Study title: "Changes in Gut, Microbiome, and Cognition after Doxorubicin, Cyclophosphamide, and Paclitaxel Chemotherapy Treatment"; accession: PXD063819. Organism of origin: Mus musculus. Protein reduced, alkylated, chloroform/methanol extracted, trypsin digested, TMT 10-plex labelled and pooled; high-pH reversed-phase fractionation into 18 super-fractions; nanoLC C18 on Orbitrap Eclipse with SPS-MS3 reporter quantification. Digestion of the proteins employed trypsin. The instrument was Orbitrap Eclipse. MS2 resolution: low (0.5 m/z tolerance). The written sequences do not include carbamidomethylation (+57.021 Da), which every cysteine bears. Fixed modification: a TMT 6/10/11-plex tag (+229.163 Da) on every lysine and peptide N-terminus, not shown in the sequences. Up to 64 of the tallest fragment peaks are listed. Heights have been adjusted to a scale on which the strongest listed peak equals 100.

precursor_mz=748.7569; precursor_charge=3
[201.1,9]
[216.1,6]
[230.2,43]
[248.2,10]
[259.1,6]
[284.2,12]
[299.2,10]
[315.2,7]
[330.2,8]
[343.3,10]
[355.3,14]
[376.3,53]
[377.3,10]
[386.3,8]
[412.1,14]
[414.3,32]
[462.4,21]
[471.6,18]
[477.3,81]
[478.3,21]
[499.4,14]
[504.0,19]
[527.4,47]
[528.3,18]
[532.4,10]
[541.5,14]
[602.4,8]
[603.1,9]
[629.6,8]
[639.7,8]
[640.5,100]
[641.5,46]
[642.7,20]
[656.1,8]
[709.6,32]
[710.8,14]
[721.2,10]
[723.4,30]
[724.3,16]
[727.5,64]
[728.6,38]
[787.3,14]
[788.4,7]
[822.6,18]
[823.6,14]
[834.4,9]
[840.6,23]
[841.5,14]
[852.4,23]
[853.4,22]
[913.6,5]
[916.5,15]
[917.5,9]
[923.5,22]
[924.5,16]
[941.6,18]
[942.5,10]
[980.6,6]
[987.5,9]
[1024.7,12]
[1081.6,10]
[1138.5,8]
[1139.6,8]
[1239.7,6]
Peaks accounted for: 376.3: y1 +K; 477.3: y2 +T; 787.3: y4 +M(ox)Y; 916.5: y5 +E; 987.5: y6 +A; 343.3: b1 +L; 414.3: b2 +A; 527.4: b3 +L; 727.5: b5 +LS; 840.6: b6 +L; 941.6: b7 +T; 629.6: b11++; 822.6: b6-H2O; 1024.7: b8-H2O; 541.5: b9-H2O++; 1239.7: b11-H2O; 656.1: b12-H2O++; 315.2: a1; 386.3: a2; 499.4: a3; 913.6: a7; 640.5: b4 or y3; 377.3: y1 iso1; 478.3: y2 iso1; 528.3: b3 iso1; 728.6: b5 iso1; 788.4: y4 iso1; 841.5: b6 iso1; 917.5: y5 iso1; 942.5: b7 iso1
Best hit: LALLSLTTGGTAEM(ox)YTK
Estimated confidence: 0.99
Alternatives: -
PTMs: oxidation on M14; Chemical formula: C94[13C]8H172N20[15N]2O31S; Monoisotopic mass: 2243.2489 Da; Precursor error: +0.0 ppm; Intensity explained: 57%; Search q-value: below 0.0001; Species: Mus musculus